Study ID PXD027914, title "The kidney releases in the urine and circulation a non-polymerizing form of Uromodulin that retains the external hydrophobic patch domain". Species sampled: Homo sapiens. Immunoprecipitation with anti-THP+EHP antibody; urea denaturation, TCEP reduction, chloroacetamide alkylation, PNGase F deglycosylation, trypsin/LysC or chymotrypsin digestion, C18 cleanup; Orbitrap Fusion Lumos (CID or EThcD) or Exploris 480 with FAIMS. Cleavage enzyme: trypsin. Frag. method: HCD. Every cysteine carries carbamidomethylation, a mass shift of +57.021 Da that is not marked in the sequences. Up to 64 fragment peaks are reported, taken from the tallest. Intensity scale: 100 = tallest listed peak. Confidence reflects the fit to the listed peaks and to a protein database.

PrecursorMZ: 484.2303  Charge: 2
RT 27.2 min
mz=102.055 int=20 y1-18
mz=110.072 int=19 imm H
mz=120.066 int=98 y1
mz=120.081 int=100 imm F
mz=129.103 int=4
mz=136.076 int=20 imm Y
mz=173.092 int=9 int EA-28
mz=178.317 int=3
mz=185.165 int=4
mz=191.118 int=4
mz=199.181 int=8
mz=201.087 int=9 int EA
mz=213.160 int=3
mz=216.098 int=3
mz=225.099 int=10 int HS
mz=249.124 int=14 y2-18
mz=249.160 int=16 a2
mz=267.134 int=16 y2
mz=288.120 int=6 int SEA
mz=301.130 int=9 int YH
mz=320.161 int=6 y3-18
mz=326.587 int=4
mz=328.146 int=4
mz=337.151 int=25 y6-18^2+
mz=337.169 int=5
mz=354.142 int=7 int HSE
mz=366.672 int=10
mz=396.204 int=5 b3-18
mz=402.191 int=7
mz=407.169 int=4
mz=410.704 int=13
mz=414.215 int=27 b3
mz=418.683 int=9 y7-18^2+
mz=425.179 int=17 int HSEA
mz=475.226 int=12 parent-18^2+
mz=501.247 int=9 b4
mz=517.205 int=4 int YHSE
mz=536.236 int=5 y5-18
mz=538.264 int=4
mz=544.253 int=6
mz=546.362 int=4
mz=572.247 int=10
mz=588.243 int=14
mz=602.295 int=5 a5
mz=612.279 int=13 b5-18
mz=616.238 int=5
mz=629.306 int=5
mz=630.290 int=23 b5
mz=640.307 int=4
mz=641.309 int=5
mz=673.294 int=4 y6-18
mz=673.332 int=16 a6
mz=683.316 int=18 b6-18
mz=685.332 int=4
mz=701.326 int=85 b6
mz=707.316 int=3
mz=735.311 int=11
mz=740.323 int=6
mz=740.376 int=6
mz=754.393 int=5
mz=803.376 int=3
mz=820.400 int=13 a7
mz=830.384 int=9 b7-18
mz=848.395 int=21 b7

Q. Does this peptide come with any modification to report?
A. No.

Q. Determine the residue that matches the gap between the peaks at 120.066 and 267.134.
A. The spacing comes out at 147.068. That corresponds to phenylalanine (F), residue mass 147.068.

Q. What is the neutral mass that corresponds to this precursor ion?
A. Neutral mass = 2 × (m/z − 1.00728) = 966.446 Da.

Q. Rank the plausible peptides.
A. LYHSEAFT (confidence 98%)